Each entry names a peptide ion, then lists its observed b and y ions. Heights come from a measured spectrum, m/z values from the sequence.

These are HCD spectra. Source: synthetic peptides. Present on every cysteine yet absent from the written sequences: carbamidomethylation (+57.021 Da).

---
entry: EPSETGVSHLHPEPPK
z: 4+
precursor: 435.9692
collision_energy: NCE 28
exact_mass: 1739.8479
ms2:
  147.1128: 31  # y1
  171.1128: 19  # y3++
  227.1026: 42  # b2
  244.1656: 23  # y2
  284.1605: 92  # y5++
  314.1347: 11  # b3
  341.2183: 100  # y3
  347.8541: 18  # y9+++
  392.1878: 10  # b11+++
  409.2320: 9  # y7++
  443.1772: 16  # b4
  467.5529: 29  # b13+++
  477.7614: 20  # y8++
  499.9038: 34  # b14+++
  521.2775: 92  # y9++
  532.2547: 13  # b15+++
  567.3137: 38  # y5
  570.8116: 11  # y10++
  587.7780: 30  # b11++
  599.3224: 44  # y11++
  601.2464: 21  # b6
  649.8462: 24  # y12++
  704.3726: 11  # y6
  1037.4899: 9  # b10

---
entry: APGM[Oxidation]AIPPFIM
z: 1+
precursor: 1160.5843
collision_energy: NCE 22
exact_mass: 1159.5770
ms2:
  373.1540: 2  # b4
  444.1911: 2  # b5
  557.2752: 27  # b6
  604.3163: 100  # y5
  654.3279: 3  # b7
  717.4004: 4  # y6
  898.4492: 5  # b9
  992.4944: 1  # y9
  1011.5332: 16  # b10

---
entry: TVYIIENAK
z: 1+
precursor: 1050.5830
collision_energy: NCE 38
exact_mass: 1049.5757
ms2:
  147.1128: 10  # y1
  201.1234: 100  # b2
  218.1499: 12  # y2
  332.1928: 17  # y3
  364.1867: 98  # b3
  461.2354: 12  # y4
  477.2708: 13  # b4
  574.3195: 9  # y5

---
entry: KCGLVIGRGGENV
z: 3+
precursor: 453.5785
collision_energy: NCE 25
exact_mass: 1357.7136
ms2:
  118.0863: 10  # y1
  232.1292: 3  # y2
  279.6570: 1  # b5++
  289.1329: 1  # b2
  336.1991: 2  # b6++
  344.6723: 1  # y7++
  346.1544: 1  # b3
  364.7098: 1  # b7++
  401.2143: 3  # y8++
  442.7604: 3  # b8++
  459.2384: 22  # b4
  471.2711: 1  # b9++
  499.7818: 3  # b10++
  558.3068: 46  # b5
  564.3032: 30  # b11++
  621.3246: 100  # b12++
  631.3158: 1  # y6
  688.3373: 9  # y7
  801.4213: 3  # y8

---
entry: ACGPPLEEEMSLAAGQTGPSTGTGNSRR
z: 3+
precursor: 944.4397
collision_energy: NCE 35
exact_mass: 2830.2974
ms2:
  175.1190: 50  # y1
  232.0750: 18  # b2
  289.0965: 24  # b3
  516.7627: 5  # y10++
  545.2734: 8  # y11++
  595.7972: 8  # y12++
  596.2861: 7  # b6
  688.3373: 14  # y14++
  723.8558: 13  # y15++
  747.3856: 7  # y7
  759.3744: 19  # y16++
  815.9164: 16  # y17++
  859.4324: 24  # y18++
  924.9527: 39  # y19++
  989.4740: 37  # y20++
  1032.5181: 8  # y10
  1053.9952: 51  # y21++
  1089.5396: 10  # y11
  1118.5166: 64  # y22++
  1175.0586: 28  # y23++
  1190.5873: 7  # y12
  1223.5850: 100  # y24++
  1272.1113: 10  # y25++
  1300.6221: 28  # y26++
  1375.6672: 5  # y14
  1446.7043: 5  # y15

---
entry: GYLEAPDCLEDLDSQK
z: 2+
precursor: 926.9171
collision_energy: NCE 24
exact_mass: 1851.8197
ms2:
  147.1128: 2  # y1
  221.0921: 10  # b2
  275.1714: 1  # y2
  334.1761: 20  # b3
  362.2034: 4  # y3
  463.2187: 17  # b4
  477.2303: 7  # y4
  534.2559: 32  # b5
  590.3144: 3  # y5
  631.3086: 1  # b6
  660.2928: 28  # y11++
  695.8114: 24  # y12++
  705.3414: 6  # y6
  746.3356: 1  # b7
  760.3327: 7  # y13++
  816.8747: 11  # y14++
  834.3840: 7  # y7
  906.3662: 2  # b8
  947.4680: 3  # y8
  1019.4503: 2  # b9
  1107.4987: 4  # y9
  1148.4928: 2  # b10
  1222.5256: 4  # y10
  1263.5198: 1  # b11
  1319.5784: 100  # y11
  1376.6039: 1  # b12
  1390.6155: 23  # y12
  1491.6309: 1  # b13
  1519.6581: 7  # y13

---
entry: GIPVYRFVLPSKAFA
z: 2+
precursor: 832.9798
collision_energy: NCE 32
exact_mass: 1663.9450
ms2:
  171.1128: 7  # b2
  237.1234: 11  # y2
  268.1656: 5  # b3
  436.2554: 10  # y4
  530.2973: 4  # b5
  620.3402: 33  # y6
  686.3984: 4  # b6
  714.9218: 71  # b13++
  733.4243: 7  # y7
  747.9270: 40  # y13++
  788.4559: 26  # b14++
  833.4669: 61  # b7
  932.5353: 25  # b8
  1045.6193: 100  # b9
  1229.7041: 17  # b11
  1357.7991: 10  # b12
  1494.8468: 15  # y13

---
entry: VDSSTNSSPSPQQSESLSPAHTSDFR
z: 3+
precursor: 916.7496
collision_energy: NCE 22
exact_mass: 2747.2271
ms2:
  175.1190: 1  # y1
  215.1026: 4  # b2
  302.1347: 3  # b3
  322.1874: 18  # y2
  381.6801: 1  # y6++
  389.1667: 2  # b4
  465.7250: 5  # y8++
  490.2144: 3  # b5
  509.2411: 5  # y9++
  524.2463: 1  # y4
  565.7831: 1  # y10++
  604.2573: 6  # b6
  609.2991: 3  # y11++
  625.2940: 2  # y5
  673.8204: 1  # y12++
  691.2893: 6  # b7
  717.3364: 4  # y13++
  778.3214: 12  # b8
  781.3657: 4  # y14++
  833.3900: 1  # y7
  845.3950: 9  # y15++
  875.3741: 1  # b9
  893.9214: 18  # y16++
  930.4428: 6  # y8
  937.4374: 5  # y17++
  962.4061: 3  # b10
  985.9637: 100  # y18++
  1017.4749: 3  # y9
  1029.4797: 31  # y19++
  1072.9958: 18  # y20++
  1113.0012: 1  # b22++
  1130.0172: 14  # y21++
  1180.5411: 7  # y22++
  1187.5175: 1  # b12
  1214.0308: 5  # b24++
  1217.5909: 1  # y11
  1224.0571: 2  # y23++
  1267.5731: 2  # y24++
  1315.5760: 1  # b13
  1325.0865: 1  # y25++
  1346.6335: 1  # y12
  1433.6655: 1  # y13
  1531.6506: 1  # b15
  1731.7667: 1  # b17

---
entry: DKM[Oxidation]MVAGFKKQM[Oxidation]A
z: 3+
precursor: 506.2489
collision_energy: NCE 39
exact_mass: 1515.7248
ms2:
  196.0859: 6  # b3++
  237.0903: 29  # y2
  244.1292: 100  # b2
  311.1731: 9  # y5++
  365.1489: 15  # y3
  384.7073: 15  # y6++
  391.1646: 50  # b3
  413.2180: 30  # y7++
  448.7366: 45  # y8++
  493.2439: 69  # y4
  498.2708: 21  # y9++
  522.2051: 71  # b4
  563.7910: 29  # y10++
  576.7988: 10  # b10++
  621.3389: 34  # y5
  768.4073: 17  # y6
  825.4287: 52  # y7
  896.4658: 50  # y8
  995.5342: 18  # y9

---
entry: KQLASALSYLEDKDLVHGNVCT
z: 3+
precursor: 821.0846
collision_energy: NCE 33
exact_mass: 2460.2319
ms2:
  120.0655: 31  # y1
  257.1608: 21  # b2
  280.0962: 100  # y2
  370.2449: 25  # b3
  441.2820: 23  # b4
  599.3511: 24  # b6
  687.2879: 78  # y6
  712.4352: 61  # b7
  781.9067: 16  # b14++
  799.4672: 35  # b8
  887.9829: 20  # b16++
  956.5124: 18  # b17++
  962.5306: 34  # b9
  967.4698: 28  # y17++
  1103.0464: 17  # y20++